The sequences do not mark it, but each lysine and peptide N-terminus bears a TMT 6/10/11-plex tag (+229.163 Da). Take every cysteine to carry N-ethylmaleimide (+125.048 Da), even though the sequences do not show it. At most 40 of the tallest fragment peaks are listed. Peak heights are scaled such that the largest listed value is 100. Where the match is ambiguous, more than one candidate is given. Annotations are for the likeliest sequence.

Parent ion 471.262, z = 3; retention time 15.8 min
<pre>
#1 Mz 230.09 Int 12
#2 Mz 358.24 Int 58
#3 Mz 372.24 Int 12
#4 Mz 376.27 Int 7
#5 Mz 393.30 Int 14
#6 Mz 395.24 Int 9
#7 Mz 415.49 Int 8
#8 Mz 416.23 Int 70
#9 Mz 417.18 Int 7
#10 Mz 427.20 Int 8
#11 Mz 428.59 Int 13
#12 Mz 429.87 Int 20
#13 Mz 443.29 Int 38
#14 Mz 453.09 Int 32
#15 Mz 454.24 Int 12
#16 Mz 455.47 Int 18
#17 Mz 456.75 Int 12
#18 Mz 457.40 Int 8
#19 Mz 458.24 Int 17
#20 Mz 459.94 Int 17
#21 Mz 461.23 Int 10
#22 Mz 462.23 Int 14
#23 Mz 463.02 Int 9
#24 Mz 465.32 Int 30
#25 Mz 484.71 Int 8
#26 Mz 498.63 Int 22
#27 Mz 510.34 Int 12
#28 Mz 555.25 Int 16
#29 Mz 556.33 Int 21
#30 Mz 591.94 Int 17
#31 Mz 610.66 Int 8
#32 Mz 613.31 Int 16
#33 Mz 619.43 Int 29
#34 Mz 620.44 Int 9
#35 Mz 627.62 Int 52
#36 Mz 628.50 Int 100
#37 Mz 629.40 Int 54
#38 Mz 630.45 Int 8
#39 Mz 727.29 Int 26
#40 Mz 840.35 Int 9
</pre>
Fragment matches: y4+ = 416.23, y9++ = 510.34, b1+ = 393.30, b2+ = 556.33, b3+ = 613.31, b4+ = 727.29, b5+ = 840.35, b6++ = 498.63, b9++ = 619.43, p-H2O+++ = 465.32, y4+ M+1 = 417.18
Call: YYGNIRPSGR
Conf.: 99%
Alternatives: none
Modified residues: only the fixed ones
Formula: C60[13C]4H99N18[15N]O17
Share of listed intensity explained: 30%
Bond coverage: 7 of 9
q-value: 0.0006
Source protein: Inositol 1,4,5-trisphosphate-gated calcium channel ITPR1 (Itpr1, P11881)
Location: 1743-1752
Precursor neutral mass: 1410.764 Da

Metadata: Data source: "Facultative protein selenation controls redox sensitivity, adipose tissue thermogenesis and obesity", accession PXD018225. The sample was taken from Mus musculus. Cleaved with trypsin. Fragmentation was carried out by CID, with LTQ Orbitrap Velos as the instrument. Fragment m/z values are accurate only to about 0.5.